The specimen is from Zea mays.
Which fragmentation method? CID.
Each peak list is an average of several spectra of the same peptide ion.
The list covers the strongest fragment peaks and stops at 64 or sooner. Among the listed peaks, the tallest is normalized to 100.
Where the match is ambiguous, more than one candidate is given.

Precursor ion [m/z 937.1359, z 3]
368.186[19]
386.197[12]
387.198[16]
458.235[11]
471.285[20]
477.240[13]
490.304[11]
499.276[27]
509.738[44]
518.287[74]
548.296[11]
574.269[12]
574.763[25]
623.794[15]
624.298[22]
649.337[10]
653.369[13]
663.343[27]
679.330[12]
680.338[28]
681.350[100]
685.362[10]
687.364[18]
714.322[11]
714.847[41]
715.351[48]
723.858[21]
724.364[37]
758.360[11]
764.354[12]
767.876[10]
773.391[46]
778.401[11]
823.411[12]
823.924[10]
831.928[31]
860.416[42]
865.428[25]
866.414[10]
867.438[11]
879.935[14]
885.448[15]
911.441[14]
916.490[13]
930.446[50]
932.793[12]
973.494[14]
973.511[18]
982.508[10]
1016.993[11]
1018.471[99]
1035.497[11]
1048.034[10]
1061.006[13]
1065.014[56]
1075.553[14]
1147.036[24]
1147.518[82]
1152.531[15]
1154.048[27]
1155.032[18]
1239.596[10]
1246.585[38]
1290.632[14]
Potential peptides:
- LGFTVYPSPQVSTSVVEPYN[Deamidated]SVLSTH (confidence 90%)
Formula: C128H193N29O42 | Theoretical neutral mass: 2808.3858 Da | Share of listed intensity explained: 43% | Cleavages seen: 9 of 25 | Residues the ladder does not order: L1-V5, P9-Q10, V11-V15, P18-Y19, N20-H26
Peak labels: a5 at 490.304, y9 2+ at 509.738, b5 at 518.287, y10 2+ at 574.269, y11 2+ at 623.794, y11 2+ M+1 at 624.298, b6-H2O at 663.343, b6 at 681.350, y7 at 758.360, b7 at 778.401, y16 2+ at 860.416, b8 at 865.428, y9 at 1018.471, y20 2+ at 1065.014, y10 at 1147.518, y11 at 1246.585